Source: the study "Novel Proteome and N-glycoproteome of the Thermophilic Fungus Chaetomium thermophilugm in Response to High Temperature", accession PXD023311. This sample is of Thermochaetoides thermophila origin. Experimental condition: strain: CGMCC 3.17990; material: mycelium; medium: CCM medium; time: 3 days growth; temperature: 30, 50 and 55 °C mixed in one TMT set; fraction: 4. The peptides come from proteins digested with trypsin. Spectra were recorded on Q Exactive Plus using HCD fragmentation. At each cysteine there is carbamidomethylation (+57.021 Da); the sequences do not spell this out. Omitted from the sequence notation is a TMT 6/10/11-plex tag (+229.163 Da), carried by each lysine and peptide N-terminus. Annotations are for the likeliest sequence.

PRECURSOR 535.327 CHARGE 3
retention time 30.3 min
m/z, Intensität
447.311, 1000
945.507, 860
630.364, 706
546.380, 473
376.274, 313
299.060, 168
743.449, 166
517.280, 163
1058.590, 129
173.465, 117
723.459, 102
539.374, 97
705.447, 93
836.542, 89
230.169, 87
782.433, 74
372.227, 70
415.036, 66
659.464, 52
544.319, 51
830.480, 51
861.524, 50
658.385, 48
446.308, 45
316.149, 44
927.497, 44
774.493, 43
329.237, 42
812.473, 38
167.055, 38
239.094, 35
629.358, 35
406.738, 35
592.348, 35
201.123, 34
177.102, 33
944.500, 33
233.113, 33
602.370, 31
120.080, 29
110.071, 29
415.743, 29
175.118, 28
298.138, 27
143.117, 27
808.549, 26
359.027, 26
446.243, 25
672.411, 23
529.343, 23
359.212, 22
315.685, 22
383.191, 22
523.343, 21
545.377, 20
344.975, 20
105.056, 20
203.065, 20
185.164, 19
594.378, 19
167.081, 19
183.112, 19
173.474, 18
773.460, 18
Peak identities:
376.274	y1 +K
447.311	y2 +A
546.380	y3 +V
659.464	y4 +L
774.493	y5 +D
861.524	y6 +S
359.212	b1 +E
446.243	b2 +S
517.280	b3 +A
630.364	b4 +L
743.449	b5 +L
830.480	b6 +S
945.507	b7 +D
1058.590	b8 +L
812.473	b6-18
927.497	b7-18
602.370	a4
183.112	int(LS-18)
201.123	int(LS)
203.065	int(SD)
298.138	int(LSD-18)
316.149	int(LSD)
230.169	intact tag
Interpretation: ESALLSDLVAK
Posterior probability: 0.99
Mods: only the fixed ones | Chemical formula: C66[13C]8H128N14[15N]2O22 | Explained intensity: 71% | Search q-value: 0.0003 | Taxon: Chaetomium thermophilum | Measured neutral mass: 1602.959 Da | Order not shown by the fragments: none